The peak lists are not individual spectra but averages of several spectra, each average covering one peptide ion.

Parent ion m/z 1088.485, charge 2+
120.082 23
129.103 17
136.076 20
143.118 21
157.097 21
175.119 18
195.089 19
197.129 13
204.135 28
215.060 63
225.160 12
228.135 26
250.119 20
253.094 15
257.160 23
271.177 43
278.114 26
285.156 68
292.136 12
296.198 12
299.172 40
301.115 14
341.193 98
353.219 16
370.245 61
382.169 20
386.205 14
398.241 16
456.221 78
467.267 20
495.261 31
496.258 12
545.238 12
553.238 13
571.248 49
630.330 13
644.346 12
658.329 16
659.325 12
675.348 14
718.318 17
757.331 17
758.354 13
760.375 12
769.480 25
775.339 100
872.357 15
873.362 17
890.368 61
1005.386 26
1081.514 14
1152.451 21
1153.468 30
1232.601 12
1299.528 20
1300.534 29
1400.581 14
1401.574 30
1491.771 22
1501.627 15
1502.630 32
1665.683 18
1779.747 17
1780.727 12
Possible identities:
#1 VGAGINYTTFFDN(+0.98)GFN(+0.98)DHGK (0.99)
Mods: deamidation on N13 and deamidation on N16
Molecular formula: C98H134N24O33
From protein: Outer membrane protein W (ompW, P0A915)
Protein positions: 121-140
Taxon: Escherichia coli
Order taken from the database: V1-G2, N6-Y7, G19-K20
Matched peaks: 120.082 [F immonium], 129.103 [a2], 136.076 [Y immonium], 157.097 [b2], 195.089 [internal-HG], 204.135 [y2], 228.135 [b3], 250.119 [internal-NY-CO], 253.094 [internal-DH], 257.160 [a4], 278.114 [internal-NY], 285.156 [b4], 299.172 [internal-GAGI], 341.193 [y3], 370.245 [a5], 398.241 [b5], 456.221 [y4], 495.261 [b6-NH3], 496.258 [b6-NH3 isotope], 553.238 [y5-H2O], 571.248 [y5], 675.348 [b7], 718.318 [y6], 757.331 [y7-H2O], 775.339 [y7], 872.357 [y8-H2O], 873.362 [y8-H2O isotope], 890.368 [y8], 1005.386 [y9], 1152.451 [y10], 1299.528 [y11], 1300.534 [y11 isotope], 1400.581 [y12], 1501.627 [y13]

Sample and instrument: Derived from Escherichia coli. The method of fragmentation was HCD.